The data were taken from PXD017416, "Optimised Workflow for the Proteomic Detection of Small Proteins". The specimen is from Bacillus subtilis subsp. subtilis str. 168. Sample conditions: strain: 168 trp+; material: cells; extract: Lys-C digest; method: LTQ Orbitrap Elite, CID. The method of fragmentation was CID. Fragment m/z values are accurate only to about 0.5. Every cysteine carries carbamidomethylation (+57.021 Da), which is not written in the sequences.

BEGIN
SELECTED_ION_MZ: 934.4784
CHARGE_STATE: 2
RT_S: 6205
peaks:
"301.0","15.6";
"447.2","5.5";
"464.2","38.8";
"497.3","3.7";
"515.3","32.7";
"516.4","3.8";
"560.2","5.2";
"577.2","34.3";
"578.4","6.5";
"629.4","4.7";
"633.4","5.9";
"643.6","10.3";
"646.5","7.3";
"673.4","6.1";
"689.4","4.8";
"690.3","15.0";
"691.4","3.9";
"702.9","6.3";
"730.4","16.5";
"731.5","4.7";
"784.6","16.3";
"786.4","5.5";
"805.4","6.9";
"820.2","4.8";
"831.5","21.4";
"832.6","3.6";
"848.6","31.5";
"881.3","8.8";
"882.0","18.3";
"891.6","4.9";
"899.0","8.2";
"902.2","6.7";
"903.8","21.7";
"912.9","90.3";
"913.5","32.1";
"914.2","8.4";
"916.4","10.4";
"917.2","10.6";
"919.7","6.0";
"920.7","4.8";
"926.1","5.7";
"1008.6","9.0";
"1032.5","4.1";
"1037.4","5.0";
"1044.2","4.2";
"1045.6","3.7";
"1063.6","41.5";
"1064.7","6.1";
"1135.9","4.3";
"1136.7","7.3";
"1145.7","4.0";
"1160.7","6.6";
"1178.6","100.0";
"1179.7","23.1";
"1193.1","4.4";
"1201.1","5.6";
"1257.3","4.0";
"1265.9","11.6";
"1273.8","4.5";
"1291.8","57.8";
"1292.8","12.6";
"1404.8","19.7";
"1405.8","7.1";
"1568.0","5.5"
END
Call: (+43.01)-EGAYLIDMTTSKPSLAK
Confidence: very likely, 90%
Next best: none close
Elemental formula: C81H134N20O28S; Mass error: +1.4 ppm; Matched intensity: 65%; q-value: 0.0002; From protein: Uncharacterized oxidoreductase YkwC (ykwC, O34948); Protein positions: 88-104
Interpreted peaks:
mz,ion
515.3,y5
643.6,y6
730.4,y7
831.5,y8
1063.6,y10
1178.6,y11
1291.8,y12
646.5,y12++
1404.8,y13
702.9,y13++
1568.0,y14
784.6,y14++
820.2,y15++
848.6,y16++
301.0,b3
464.2,b4
577.2,b5
690.3,b6
805.4,b7
1037.4,b9
497.3,y5-H2O
1045.6,y10-H2O
1160.7,y11-H2O
1273.8,y12-H2O
447.2,b4-NH3
560.2,b5-NH3
673.4,b6-NH3
516.4,y5 iso1
578.4,b5 iso1
691.4,b6 iso1
731.5,y7 iso1
832.6,y8 iso1
1064.7,y10 iso1
1179.7,y11 iso1
1292.8,y12 iso1
1405.8,y13 iso1